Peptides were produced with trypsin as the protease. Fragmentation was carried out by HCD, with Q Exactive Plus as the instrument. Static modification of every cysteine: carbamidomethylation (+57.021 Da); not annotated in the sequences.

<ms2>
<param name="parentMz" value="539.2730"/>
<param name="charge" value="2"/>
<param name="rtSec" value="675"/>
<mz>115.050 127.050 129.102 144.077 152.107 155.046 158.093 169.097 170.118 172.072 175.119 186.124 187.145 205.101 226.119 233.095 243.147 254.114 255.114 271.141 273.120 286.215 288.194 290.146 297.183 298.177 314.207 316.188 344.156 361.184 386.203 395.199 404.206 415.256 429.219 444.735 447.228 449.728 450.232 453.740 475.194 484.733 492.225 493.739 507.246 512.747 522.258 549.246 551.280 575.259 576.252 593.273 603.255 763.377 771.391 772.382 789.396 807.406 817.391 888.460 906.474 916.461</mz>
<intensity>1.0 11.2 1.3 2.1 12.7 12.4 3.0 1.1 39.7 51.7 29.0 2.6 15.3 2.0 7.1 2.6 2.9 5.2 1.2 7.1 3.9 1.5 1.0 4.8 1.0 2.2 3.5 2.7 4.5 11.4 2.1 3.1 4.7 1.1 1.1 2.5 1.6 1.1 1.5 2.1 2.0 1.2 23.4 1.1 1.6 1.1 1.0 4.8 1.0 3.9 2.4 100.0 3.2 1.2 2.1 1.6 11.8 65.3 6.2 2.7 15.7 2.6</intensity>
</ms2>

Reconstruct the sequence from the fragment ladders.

Precursor: m/z 539.2730; charge: 2+; neutral mass: 1076.531 Da.

y series, C-terminal end first, starting from the mass of water plus a proton (19.018):
y1 175.119: +156.101 = R
y2 290.146: +115.027 = D
y3 361.184: +71.038 = A
y4 492.225: +131.041 = M
y5 593.273: +101.048 = T
y(n) 807.406: +214.133 = perhaps L/I + T (order unknown)
y(n) 906.474: +99.068 = V
Gap between the last y ion and the whole peptide (MH+): 171.06 = perhaps G + N (order unknown)

Here is the b series, read from the N-terminus and starting from a proton (1.007):
b2 172.072: +171.065 = perhaps G + N (order unknown)
b3 271.141: +99.069 = V

These singly charged ions give only part of the sequence: <gap 171.065>V<gap 214.133>TMADR.

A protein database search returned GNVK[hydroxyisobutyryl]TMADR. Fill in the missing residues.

171.065: GN, 171.064 by calculation
214.133: K[hydroxyisobutyryl], 214.132 by calculation
Its calculated mass is 1076.528 Da, and the precursor gives 1076.531.

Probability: 90%
Marked peaks: a(2) (144.077) | b(2)-NH3 (155.046) | y(1)-NH3 (158.093) | b(2) (172.072) | y(1) (175.119) | int(TM-CO) (205.101) | int(TM) (233.095) | a(3) (243.147) | b(3)-NH3 (254.114) | b(3) (271.141) | y(2)-NH3 (273.120) | int(VK[hydroxyisobutyryl]-CO) (286.215) | int(K[hydroxyisobutyryl]T-CO) (288.194) | y(2) (290.146) | int(K[hydroxyisobutyryl]T-H2O) (298.177) | int(VK[hydroxyisobutyryl]) (314.207) | int(K[hydroxyisobutyryl]T) (316.188) | y(3)-NH3 (344.156) | y(3) (361.184) | y(6)-H2O 2+ (395.199) | y(6) 2+ (404.206) | int(VK[hydroxyisobutyryl]T) (415.256) | int(K[hydroxyisobutyryl]TM-H2O) (429.219) | y(7)-H2O 2+ (444.735) | int(K[hydroxyisobutyryl]TM) (447.228) | y(7) 2+ (453.740) | y(4)-NH3 (475.194) | y(4) (492.225) | y(5)-H2O (575.259) | y(5)-NH3 (576.252) | y(5) (593.273) | y(6)-H2O (789.396) | y(6) (807.406) | y(7)-H2O (888.460) | y(7) (906.474)